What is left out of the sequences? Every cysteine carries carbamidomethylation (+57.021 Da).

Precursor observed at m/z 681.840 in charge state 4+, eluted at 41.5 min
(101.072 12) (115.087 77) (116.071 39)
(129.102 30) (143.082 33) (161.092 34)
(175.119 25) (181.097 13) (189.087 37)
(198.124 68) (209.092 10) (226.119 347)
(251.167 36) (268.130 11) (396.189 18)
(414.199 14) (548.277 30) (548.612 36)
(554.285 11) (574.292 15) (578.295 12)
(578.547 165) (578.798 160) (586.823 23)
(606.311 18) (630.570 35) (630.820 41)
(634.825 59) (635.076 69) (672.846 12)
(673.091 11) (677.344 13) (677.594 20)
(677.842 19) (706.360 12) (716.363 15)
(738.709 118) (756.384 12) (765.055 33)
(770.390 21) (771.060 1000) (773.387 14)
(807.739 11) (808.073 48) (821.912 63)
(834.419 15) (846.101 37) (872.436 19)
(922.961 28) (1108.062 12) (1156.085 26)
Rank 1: STPQPPSGKTTPNSGDVQVTEDAVRR
Posterior probability: 90%
Alternative assignments: none found
Matched intensity: 73%
Protein's organism: Homo sapiens
Neutral mass: 2723.331 Da
Fragment assignments: {"immonium Q": 101.07, "a2": 161.09, "y1": 175.12, "b2": 189.09, "int(PQ-28)": 198.12, "int(PQ)": 226.12, "y4^2": 251.17, "b3-18": 268.13, "b4-18": 396.19, "b4": 414.20, "y15^3": 548.28, "y15^3 iso1": 548.61, "y10^2": 586.82, "y24^4": 634.83, "y24^4 iso1": 635.08, "y12^2": 672.85, "y19^3": 677.34, "precursor-17^4": 677.59, "precursor-17^4 iso1": 677.84, "y20^3": 706.36, "y13^2": 716.36, "y21^3": 738.71, "y22^3": 771.06, "y14^2": 773.39, "y15^2": 821.91, "y24^3": 846.10, "y16^2": 872.44, "y17^2": 922.96, "y22^2": 1156.09}

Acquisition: The biological material was derived from Homo sapiens. Recorded for this sample: strain: K562; material: cytoplasmic fraction; extract: total protein; method: nanoLC-MS/MS Q Exactive Plus, data-dependent. Digestion was done with trypsin. For these spectra the fragmentation method was HCD.